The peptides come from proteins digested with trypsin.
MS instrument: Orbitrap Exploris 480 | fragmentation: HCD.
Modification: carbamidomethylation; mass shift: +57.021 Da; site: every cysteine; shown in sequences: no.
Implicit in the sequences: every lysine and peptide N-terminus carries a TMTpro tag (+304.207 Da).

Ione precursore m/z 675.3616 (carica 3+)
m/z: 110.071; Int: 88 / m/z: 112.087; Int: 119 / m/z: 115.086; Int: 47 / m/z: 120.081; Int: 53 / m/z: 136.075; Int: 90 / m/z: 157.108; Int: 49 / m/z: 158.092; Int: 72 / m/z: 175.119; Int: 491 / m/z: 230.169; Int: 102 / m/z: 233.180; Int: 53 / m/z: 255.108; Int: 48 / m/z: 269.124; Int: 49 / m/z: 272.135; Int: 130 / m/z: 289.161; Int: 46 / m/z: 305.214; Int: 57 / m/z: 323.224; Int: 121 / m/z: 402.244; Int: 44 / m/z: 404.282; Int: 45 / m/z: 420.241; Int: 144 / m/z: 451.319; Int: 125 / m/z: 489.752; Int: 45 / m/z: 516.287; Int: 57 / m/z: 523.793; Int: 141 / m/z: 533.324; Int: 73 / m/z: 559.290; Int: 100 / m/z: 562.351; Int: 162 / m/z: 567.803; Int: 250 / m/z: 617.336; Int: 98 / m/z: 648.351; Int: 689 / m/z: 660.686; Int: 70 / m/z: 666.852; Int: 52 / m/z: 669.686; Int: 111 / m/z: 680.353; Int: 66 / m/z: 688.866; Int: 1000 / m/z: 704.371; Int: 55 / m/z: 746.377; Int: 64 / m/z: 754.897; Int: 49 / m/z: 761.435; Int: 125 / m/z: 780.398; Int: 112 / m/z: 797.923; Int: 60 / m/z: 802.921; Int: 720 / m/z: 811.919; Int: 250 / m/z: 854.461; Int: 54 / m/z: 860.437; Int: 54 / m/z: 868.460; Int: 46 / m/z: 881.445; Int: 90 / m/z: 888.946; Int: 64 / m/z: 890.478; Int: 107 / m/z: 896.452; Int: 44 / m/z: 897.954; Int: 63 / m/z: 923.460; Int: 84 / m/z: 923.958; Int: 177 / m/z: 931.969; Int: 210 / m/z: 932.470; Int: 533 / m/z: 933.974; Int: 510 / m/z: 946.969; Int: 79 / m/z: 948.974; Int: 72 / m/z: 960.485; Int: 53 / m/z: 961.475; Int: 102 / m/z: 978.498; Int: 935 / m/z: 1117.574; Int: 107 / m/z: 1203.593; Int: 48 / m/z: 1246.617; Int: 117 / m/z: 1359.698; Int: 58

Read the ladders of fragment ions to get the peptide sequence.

The uncharged mass of the precursor at m/z 675.3616 (3+) is 2023.063 Da.

Here is the y series, read from the C-terminus and starting from water plus a proton (19.018):
y1 175.119: +156.101 = R
y2 289.161: +114.042 = N
y3 402.244: +113.083 = L/I
y4 516.287: +114.043 = N
y5 617.336: +101.049 = T
y6 780.398: +163.062 = Y
y7 881.445: +101.047 = T
y8 978.498: +97.053 = P
From the end of the y ladder to the whole peptide (MH+): 1045.57 = a gap of unknown composition

b fragments, read from the N-terminus, starting with one proton (1.007):
b1 420.241: +419.234 = a mass that would fit D, after taking off the terminal +304.21
b2 533.324: +113.083 = L/I
b3 648.351: +115.027 = D
b4 761.435: +113.084 = L/I
b5 890.478: +129.043 = E

Between the cleavages of b 890.478 and y 978.498, by the precursor mass: 156.10 = R

Together the steps give [gap 419.234]LDLERPTYTNLNR, with each open stretch written as its mass. Any L could be I.

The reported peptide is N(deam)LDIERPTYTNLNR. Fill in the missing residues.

(tmtpro)-N(deam) accounts for the 419.234 gap (calc. 419.234).
The peptide's calculated mass is 2023.066 Da.

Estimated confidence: 99%
Assigned peaks: immonium R-NH3 (112.087), immonium Y (136.075), y_1-H2O (157.108), y_1-NH3 (158.092), y_1 (175.119), y_2-NH3 (272.135), y_2 (289.161), intact tag (305.214), y_3 (402.244), b_1 (420.241), y_8^2 (489.752), y_4 (516.287), b_6^2 (523.793), b_2 (533.324), y_9-NH3^2 (559.290), y_9^2 (567.803), y_5 (617.336), b_3 (648.351), prec-NH3^3 (669.686), y_11-NH3^2 (680.353), y_11^2 (688.866), b_9^2 (704.371), y_12^2 (746.377), b_10^2 (754.897), b_4 (761.435), y_6 (780.398), y_13^2 (802.921), b_11^2 (811.919), b_12^2 (868.460), y_7 (881.445), b_5 (890.478), y_8-H2O (960.485), y_8-NH3 (961.475), y_8 (978.498), y_9-NH3 (1117.574), y_10-NH3 (1246.617), y_11-NH3 (1359.698)